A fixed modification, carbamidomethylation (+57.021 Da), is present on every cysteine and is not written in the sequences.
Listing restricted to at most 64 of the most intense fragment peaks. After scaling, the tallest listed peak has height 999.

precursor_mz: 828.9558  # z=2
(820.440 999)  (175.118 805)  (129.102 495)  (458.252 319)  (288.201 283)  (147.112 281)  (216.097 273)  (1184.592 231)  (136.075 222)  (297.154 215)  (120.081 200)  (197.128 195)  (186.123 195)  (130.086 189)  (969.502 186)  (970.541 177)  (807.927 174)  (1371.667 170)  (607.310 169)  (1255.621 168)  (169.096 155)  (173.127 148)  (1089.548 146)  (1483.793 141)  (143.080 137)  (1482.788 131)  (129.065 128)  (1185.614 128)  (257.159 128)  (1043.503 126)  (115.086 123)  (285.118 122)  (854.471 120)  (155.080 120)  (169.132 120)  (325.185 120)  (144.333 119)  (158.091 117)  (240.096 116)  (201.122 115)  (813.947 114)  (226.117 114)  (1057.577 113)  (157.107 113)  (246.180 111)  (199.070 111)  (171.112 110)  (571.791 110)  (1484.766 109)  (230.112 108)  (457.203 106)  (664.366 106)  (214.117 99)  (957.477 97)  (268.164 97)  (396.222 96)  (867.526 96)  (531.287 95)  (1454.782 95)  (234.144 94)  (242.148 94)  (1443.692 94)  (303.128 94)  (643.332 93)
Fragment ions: y1 at 175.118, y9 at 970.541, y10 at 1057.577, b9 at 1043.503, b10(2+) at 571.791, b11(2+) at 607.310, b14 at 1482.788, y1-18 at 157.107, y1-17 at 158.091, y2-17 at 257.159, a14 at 1454.782, parent-17(2+) at 820.440, internal VAA at 242.148, b14 isotope at 1483.793
Top candidate: RALMQSPQMVAAVVR
Estimated probability: 90%
Competing matches: none close
Mods: none | Formula: C70H125N23O19S2 | Error: +0.4 ppm | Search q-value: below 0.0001 | Protein's organism: Sparus aurata | Residues the ladder does not order: R1-Q5, P7-M9, A12-V14
Another precursor seems to contribute: TNSTASQDSGGFFLVK, charge 2, m/z 829.90; its peaks: y1 at 147.112, b2 at 216.097, y2 at 246.180, b3 at 303.128, y8 at 854.471, y9 at 969.502, y11 at 1184.592, y12 at 1255.621

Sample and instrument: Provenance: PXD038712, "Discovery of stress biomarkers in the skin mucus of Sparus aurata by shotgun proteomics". The sample under study is from Sparus aurata. Recorded for this sample: material: skin mucus; treatment: hypoxia. The protease here was trypsin. The instrument used was Q Exactive.